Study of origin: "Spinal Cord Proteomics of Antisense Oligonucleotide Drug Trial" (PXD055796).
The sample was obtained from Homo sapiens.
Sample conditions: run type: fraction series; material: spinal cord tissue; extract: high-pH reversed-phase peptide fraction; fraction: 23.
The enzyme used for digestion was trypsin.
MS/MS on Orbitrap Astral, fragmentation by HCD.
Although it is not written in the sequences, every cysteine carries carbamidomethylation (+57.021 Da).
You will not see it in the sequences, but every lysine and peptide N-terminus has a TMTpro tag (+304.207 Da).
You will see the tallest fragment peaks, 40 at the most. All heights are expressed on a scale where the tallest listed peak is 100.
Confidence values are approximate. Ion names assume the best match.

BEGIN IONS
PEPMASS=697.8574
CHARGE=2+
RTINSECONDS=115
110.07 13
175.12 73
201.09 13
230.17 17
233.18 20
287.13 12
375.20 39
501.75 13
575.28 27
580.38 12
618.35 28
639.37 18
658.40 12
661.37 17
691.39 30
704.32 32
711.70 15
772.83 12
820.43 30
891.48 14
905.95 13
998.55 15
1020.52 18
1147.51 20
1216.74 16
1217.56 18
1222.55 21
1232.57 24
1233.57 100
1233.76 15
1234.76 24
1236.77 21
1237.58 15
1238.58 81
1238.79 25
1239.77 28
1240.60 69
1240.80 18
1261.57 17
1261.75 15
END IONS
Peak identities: 175.12 (y1 +R); 375.20 (y3 +AE); 575.28 (y5 +AE); 704.32 (y6 +E); 691.39 (b4); 820.43 (b5 +E); 891.48 (b6 +A); 1020.52 (b7 +E); 287.13 (y2-NH3)
Peptide matches:
1) GSLEEAEAER - 99%
Modifications: only the fixed ones
Calculated mass: 1393.7010 Da
Share of listed intensity explained: 27%
Backbone bonds with an ion: 5 of 9
Measured neutral mass: 1393.700 Da
Order not fixed by the main ion series: G1-E4, A8-E9